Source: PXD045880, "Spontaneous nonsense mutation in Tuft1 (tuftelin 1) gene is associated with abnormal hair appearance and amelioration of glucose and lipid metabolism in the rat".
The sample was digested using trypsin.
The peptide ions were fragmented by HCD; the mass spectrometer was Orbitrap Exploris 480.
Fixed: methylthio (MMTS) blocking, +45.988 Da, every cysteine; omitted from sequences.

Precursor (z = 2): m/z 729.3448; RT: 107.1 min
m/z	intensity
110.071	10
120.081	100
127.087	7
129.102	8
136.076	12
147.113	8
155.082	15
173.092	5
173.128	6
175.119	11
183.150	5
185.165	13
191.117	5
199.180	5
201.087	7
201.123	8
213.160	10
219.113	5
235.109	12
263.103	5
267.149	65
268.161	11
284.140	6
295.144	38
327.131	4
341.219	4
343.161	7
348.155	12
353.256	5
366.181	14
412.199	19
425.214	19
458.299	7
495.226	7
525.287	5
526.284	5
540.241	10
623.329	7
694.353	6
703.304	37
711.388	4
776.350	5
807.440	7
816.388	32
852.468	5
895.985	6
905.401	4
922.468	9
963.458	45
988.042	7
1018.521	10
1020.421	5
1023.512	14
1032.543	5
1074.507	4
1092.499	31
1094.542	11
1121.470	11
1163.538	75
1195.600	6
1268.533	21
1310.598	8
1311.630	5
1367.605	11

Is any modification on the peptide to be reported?
Nope.

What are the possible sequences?
FFAEFLYDYSR
Estimated confidence: 99%
Alternatives: none close

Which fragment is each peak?
120.081 [imm. F], 136.076 [imm. Y], 173.092 [internal-AE-CO], 175.119 [y1], 191.117 [internal-FA-CO], 201.087 [internal-AE], 219.113 [internal-FA], 267.149 [a2], 295.144 [b2], 348.155 [internal-FAE], 366.181 [b3], 425.214 [y3], 495.226 [b4], 540.241 [y4], 703.304 [y5], 816.388 [y6], 963.458 [y7], 1092.499 [y8], 1163.538 [y9], 1310.598 [y10]

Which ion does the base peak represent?
That peak, m/z 120.081, is imm. F: the immonium ion of phenylalanine.